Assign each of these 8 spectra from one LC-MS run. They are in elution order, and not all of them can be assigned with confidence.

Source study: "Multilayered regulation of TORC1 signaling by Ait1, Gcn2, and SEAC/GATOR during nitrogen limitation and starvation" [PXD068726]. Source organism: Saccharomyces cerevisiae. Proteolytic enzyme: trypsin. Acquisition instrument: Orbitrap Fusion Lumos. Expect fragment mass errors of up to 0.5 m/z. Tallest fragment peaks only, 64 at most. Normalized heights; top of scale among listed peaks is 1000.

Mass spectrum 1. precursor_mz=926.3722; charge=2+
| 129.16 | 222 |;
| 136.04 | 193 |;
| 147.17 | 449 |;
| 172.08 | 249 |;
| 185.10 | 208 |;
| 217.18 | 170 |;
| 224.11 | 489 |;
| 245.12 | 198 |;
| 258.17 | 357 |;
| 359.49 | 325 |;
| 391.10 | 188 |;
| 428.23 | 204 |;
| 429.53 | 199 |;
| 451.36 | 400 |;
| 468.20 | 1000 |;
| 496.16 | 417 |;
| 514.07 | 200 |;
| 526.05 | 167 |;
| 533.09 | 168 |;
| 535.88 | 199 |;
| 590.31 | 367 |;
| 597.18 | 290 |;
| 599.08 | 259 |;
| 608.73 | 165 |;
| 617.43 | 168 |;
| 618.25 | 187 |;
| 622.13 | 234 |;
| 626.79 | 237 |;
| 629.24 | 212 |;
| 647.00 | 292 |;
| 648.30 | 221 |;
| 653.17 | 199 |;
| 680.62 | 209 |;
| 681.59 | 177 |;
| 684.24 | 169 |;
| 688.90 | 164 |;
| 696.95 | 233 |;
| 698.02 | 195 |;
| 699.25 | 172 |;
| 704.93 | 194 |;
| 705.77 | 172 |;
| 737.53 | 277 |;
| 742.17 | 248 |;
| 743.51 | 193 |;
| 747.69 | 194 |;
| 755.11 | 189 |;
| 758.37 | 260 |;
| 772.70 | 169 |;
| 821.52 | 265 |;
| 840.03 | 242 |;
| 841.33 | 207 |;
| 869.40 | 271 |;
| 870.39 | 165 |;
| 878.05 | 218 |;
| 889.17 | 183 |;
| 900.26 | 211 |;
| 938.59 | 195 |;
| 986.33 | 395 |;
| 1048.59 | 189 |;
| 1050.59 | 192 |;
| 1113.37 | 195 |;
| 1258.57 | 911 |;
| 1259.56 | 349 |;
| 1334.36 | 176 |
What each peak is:
mz,ion
147.17,y1
391.10,y3
590.31,y5
245.12,b2
359.49,b3
496.16,b4
129.16,y1-H2O
258.17,y2-H2O
1258.57,y12-H3PO4
217.18,a2
468.20,b9-H3PO4++ or a4
Proposed peptide: MLNHPS(ph)QGSDDAQDEK, 0.50; MLNHPSQGS(ph)DDAQDEK, 0.50

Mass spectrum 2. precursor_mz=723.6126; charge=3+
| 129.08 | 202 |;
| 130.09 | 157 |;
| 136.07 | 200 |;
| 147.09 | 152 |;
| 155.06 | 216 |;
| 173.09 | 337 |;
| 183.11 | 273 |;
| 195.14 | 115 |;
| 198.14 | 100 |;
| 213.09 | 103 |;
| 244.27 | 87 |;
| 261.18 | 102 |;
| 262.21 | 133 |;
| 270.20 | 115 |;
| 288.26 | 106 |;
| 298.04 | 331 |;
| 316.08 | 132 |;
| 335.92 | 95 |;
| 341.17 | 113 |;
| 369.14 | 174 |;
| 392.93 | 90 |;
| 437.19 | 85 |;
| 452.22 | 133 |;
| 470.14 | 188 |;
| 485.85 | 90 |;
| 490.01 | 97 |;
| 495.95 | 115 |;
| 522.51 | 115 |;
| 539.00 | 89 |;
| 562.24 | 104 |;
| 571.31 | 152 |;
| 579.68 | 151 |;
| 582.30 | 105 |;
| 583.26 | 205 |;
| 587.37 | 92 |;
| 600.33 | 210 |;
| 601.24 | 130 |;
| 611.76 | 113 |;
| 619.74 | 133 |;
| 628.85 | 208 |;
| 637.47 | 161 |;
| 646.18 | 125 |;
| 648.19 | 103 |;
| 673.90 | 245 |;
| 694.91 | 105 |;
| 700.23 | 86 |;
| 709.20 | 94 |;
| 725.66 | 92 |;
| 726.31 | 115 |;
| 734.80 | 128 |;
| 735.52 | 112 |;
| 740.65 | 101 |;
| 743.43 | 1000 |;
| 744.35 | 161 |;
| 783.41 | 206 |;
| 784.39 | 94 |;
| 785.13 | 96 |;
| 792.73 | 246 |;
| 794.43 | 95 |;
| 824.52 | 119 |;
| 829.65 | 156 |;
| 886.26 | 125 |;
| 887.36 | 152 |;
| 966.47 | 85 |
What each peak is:
mz,ion
147.09,y1
261.18,y2
709.20,y5
735.52,y12++
316.08,b3
700.23,b7
587.37,b11++
129.08,y1-H2O
183.11,b2-H2O
298.04,b3-H2O
369.14,b4-H2O
470.14,b5-H2O
173.09,a2
792.73,y13++ or y14-H3PO4++
Proposed peptide: EADATPDDDRSSISS(ph)NS(ph)NK, 0.45; EADATPDDDRSS(ph)IS(ph)SNSNK, 0.10; EADAT(ph)PDDDRSSISS(ph)NSNK, 0.10; EADATPDDDRS(ph)SIS(ph)SNSNK, 0.05

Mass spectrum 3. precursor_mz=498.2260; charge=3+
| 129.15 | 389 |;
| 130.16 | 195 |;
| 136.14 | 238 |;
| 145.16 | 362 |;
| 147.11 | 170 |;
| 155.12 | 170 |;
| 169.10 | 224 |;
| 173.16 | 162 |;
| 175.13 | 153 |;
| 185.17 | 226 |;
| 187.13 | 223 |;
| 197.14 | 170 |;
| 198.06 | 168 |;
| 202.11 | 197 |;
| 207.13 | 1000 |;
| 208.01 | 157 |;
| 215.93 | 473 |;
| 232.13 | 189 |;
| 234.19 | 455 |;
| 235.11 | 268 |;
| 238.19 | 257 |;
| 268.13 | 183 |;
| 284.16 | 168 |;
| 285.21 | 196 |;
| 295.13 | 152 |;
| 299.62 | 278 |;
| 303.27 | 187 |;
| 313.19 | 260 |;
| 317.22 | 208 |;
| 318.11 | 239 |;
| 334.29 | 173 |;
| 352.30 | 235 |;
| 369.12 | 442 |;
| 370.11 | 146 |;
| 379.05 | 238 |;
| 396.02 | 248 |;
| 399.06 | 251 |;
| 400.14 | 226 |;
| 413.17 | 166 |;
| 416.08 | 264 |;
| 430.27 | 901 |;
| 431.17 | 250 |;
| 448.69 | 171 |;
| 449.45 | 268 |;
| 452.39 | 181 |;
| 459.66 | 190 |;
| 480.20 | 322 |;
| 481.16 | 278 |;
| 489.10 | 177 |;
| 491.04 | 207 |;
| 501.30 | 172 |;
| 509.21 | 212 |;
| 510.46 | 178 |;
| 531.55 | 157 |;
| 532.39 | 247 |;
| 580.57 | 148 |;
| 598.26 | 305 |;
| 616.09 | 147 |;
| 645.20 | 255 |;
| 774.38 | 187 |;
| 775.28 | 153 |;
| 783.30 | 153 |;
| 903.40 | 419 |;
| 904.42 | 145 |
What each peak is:
mz,ion
147.11,y1
234.19,y2
430.27,y4
215.93,y4++
501.30,y5
598.26,y6
299.62,y6++
491.04,y9++
416.08,b3
532.39,b9++
129.15,y1-H2O
318.11,b3-H3PO4
207.13,a2
431.17,y4 isotope
Proposed peptide: SFT(ph)PSKS(ph)PAPVSK, 0.80; SFT(ph)PS(ph)KSPAPVSK, 0.10; S(ph)FTPSKS(ph)PAPVSK, 0.05

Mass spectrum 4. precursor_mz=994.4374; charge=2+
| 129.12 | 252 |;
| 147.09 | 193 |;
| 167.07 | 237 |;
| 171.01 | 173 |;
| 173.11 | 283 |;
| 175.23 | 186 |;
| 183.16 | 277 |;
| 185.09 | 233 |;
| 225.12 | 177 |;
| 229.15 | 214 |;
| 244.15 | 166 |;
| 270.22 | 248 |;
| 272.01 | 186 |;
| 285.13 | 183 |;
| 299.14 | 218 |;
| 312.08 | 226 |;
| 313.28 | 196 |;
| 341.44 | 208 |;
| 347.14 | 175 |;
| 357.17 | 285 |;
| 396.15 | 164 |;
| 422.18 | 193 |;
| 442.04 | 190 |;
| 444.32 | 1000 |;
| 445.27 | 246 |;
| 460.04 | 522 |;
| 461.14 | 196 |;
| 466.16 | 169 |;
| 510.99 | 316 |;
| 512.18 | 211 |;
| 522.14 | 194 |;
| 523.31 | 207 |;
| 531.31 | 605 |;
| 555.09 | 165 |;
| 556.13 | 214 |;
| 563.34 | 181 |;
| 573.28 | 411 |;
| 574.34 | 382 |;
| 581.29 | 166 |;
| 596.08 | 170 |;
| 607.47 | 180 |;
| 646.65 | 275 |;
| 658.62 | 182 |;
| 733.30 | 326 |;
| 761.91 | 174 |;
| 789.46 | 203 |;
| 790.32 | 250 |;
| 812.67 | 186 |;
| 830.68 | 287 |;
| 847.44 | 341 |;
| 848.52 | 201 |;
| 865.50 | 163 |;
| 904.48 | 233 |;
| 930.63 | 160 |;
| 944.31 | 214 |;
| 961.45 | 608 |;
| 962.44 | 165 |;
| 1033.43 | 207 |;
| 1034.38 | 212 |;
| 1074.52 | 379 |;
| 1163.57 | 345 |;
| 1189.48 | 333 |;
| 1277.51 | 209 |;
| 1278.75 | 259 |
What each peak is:
mz,ion
147.09,y1
347.14,y3
444.32,y4
531.31,y5
733.30,y7
847.44,y8
961.45,y9
1074.52,y10
1189.48,y11
129.12,y1-H2O
183.16,b2-H3PO4
270.22,b3-H3PO4
357.17,b4-H3PO4
573.28,b6-H3PO4
445.27,y4 isotope
848.52,y8 isotope
962.44,y9 isotope
Proposed peptide: LS(ph)SSSEQDLNNSDSPSIK, 0.45; LSSSS(ph)EQDLNNSDSPSIK, 0.20; LSS(ph)SSEQDLNNSDSPSIK, 0.20; LSSS(ph)SEQDLNNSDSPSIK, 0.10

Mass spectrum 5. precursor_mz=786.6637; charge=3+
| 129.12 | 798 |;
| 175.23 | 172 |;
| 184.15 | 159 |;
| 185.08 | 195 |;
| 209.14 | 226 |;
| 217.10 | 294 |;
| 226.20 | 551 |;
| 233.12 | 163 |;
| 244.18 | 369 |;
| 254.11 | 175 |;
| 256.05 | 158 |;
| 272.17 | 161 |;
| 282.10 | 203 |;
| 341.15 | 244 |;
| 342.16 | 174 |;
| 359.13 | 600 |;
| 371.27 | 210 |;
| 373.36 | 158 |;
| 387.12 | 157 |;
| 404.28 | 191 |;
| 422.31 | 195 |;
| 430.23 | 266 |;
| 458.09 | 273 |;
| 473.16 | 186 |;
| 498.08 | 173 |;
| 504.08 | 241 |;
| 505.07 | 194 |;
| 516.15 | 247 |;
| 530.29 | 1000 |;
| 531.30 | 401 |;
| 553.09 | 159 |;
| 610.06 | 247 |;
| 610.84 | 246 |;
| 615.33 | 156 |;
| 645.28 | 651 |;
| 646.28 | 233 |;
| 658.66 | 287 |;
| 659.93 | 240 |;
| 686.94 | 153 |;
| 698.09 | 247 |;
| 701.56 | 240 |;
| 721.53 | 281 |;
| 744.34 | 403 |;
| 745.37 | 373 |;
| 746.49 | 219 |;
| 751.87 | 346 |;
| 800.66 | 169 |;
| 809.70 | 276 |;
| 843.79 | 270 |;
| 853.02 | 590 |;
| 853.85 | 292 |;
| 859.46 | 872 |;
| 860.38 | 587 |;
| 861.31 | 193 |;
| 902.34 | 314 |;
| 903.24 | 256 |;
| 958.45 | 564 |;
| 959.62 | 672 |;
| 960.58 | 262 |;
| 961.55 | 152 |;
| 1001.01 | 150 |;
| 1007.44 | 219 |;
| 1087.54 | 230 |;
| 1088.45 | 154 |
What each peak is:
mz,ion
175.23,y1
404.28,y4
422.31,y8++
958.45,y9
244.18,b2
359.13,b3
458.09,b4
473.16,y5-H3PO4
530.29,y6-H3PO4
1007.44,y10-H3PO4
226.20,b2-H2O
341.15,b3-H2O
744.34,b7-NH3
531.30,y6-H3PO4 isotope
Proposed peptide: DKDVSDTLS(ph)PDFDSKGS(ph)ATGR, 0.85; DKDVSDT(ph)LSPDFDSKGS(ph)ATGR, 0.05
Molecular formula: C90H146N26O44P2
Precursor error: +9.8 ppm

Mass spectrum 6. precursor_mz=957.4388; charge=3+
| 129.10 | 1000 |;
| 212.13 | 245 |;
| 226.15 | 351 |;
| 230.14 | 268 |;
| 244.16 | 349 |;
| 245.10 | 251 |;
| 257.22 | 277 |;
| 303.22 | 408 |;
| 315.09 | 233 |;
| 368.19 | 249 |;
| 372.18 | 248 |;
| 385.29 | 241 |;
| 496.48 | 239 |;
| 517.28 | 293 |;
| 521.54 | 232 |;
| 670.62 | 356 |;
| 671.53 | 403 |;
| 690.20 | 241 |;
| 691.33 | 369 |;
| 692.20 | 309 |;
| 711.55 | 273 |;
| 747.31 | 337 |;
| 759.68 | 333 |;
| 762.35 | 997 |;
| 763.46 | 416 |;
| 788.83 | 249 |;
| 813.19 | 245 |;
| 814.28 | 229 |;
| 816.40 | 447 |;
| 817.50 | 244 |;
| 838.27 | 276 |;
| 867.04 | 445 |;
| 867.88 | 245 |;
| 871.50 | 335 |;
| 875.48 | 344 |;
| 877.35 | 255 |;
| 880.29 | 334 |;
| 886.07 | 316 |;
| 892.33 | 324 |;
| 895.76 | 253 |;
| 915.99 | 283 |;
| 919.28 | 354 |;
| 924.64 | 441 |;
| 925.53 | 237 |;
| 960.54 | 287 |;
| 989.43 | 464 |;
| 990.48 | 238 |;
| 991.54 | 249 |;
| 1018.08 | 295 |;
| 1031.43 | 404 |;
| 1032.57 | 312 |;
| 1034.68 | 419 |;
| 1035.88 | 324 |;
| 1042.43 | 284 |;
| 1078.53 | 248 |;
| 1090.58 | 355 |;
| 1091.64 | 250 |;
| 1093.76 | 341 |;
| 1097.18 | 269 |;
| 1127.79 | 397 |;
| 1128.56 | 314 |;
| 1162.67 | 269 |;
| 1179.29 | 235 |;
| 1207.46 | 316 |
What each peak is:
mz,ion
303.22,y3
691.33,y7
762.35,y8
875.48,y9
989.43,y10
1090.58,y11
871.50,y17++
1042.43,b10
315.09,b4-H3PO4
924.64,precursor-H3PO4+++
763.46,y8 isotope
990.48,y10 isotope
1091.64,y11 isotope
Proposed peptide: S(ph)GTSSSVSLRSPTKS(ph)SATNLAGMAEGAR, 0.10; SGTSS(ph)SVSLRSPTKS(ph)SATNLAGMAEGAR, 0.05; S(ph)GTSSSVSLRSPTKSS(ph)ATNLAGMAEGAR, 0.05; SGTSSS(ph)VSLRSPTKS(ph)SATNLAGMAEGAR, 0.05

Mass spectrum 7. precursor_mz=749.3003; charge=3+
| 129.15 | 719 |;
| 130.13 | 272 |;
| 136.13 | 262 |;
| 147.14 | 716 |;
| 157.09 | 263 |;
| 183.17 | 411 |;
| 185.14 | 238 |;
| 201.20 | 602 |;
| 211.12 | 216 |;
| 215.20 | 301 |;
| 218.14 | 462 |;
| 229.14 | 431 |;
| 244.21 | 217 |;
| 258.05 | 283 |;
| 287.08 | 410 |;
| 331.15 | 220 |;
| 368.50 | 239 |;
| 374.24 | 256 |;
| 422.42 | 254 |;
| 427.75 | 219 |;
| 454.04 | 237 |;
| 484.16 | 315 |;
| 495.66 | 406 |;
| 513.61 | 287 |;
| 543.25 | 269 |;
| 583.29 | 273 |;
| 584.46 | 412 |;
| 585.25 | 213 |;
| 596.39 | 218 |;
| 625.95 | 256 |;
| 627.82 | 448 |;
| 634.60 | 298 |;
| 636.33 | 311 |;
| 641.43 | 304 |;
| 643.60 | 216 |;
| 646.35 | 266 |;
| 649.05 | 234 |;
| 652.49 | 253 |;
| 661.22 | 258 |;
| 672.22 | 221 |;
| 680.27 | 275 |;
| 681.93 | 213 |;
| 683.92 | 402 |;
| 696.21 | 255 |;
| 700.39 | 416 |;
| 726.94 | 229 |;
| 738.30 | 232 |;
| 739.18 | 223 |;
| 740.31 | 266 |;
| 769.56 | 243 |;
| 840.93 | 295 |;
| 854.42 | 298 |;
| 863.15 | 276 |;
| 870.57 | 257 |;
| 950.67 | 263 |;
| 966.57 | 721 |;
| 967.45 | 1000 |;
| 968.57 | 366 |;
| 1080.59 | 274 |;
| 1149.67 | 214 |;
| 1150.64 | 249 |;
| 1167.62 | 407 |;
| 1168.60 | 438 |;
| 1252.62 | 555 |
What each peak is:
mz,ion
147.14,y1
854.42,y7
427.75,y7++
287.08,b3
583.29,b13++
129.15,y1-H2O
183.17,b2-NH3
201.20,b5++ or y3++
Proposed peptide: KASGGSGGSEMDTLNATS(ph)NS(ph)SK, 0.30; KASGGSGGSEMDTLNATS(ph)NSS(ph)K, 0.25; KASGGSGGSEMDTLNATSNS(ph)S(ph)K, 0.20

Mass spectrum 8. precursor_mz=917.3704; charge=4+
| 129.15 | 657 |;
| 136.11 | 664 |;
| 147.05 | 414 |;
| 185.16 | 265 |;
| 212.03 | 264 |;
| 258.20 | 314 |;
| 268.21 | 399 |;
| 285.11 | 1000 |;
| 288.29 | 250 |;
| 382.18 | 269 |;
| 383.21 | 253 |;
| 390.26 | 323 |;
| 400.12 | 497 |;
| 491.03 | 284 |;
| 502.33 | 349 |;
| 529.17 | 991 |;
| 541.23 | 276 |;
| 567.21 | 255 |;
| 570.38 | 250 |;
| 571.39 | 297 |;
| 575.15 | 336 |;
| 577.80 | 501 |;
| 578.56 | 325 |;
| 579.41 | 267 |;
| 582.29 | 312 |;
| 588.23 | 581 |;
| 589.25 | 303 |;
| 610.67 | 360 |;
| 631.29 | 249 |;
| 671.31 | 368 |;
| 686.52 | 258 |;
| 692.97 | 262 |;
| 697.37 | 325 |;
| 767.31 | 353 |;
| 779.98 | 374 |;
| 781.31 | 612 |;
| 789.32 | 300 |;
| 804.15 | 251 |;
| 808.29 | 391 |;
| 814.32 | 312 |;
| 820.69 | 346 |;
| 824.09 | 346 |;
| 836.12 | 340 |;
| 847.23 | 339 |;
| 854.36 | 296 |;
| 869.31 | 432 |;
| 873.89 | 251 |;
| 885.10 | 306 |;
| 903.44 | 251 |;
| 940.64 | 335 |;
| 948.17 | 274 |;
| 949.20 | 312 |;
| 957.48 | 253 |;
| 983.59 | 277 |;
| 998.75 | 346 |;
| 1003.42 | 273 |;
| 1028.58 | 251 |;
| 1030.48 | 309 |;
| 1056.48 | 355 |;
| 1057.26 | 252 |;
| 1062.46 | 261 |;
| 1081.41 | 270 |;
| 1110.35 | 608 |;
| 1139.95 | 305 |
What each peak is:
mz,ion
147.05,y1
390.26,y3
588.23,y5
577.80,y9++
779.98,y18+++
285.11,b2
400.12,b3
529.17,b4
869.31,b8
948.17,b17++
1028.58,b18++
671.31,y6-H3PO4
1056.48,y9-H3PO4
382.18,b3-H2O
136.11,imm Y
Proposed peptide: FHDEPGADDMTITHDVNC(cam)YIT(ph)PC(cam)QT(ph)PTNEK, 0.45; FHDEPGADDMT(ph)ITHDVNC(cam)YITPC(cam)QT(ph)PTNEK, 0.25; FHDEPGADDMTITHDVNC(cam)Y(ph)ITPC(cam)QT(ph)PTNEK, 0.15; FHDEPGADDMTIT(ph)HDVNC(cam)YITPC(cam)QT(ph)PTNEK, 0.10